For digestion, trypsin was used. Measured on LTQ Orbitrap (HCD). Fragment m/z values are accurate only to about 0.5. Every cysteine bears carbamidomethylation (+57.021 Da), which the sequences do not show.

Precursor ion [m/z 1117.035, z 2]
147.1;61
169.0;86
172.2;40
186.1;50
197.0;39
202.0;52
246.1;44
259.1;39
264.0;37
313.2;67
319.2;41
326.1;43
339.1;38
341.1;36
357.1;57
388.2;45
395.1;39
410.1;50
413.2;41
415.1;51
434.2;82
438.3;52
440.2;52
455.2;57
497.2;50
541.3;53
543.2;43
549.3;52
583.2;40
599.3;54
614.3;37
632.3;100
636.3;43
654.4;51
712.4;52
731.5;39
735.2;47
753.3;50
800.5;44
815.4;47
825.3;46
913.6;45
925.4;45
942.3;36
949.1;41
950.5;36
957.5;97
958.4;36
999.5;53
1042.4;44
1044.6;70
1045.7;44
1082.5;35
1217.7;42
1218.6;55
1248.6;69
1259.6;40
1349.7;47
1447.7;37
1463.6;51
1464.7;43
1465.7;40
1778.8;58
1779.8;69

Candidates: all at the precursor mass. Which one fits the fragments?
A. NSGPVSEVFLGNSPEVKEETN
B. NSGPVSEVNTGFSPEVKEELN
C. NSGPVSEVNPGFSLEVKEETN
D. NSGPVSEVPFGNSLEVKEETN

B - NSGPVSEVNTGFSPEVKEELN.

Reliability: 0.99
Peaks accounted for: 202.0 -> b2 | 246.1 -> y2 | 259.1 -> b3 | 339.1 -> b4-NH3 | 455.2 -> b5 | 632.3 -> y5 | 731.5 -> y6 | 753.3 -> b8-NH3 | 957.5 -> y8 | 958.4 -> y8 iso1 | 1042.4 -> b11 | 1044.6 -> y9 | 1045.7 -> y9 iso1 | 1248.6 -> y11 | 1349.7 -> y12 | 1463.6 -> y13 | 1464.7 -> y13 iso1 | 1778.8 -> y16 | 1779.8 -> y16 iso1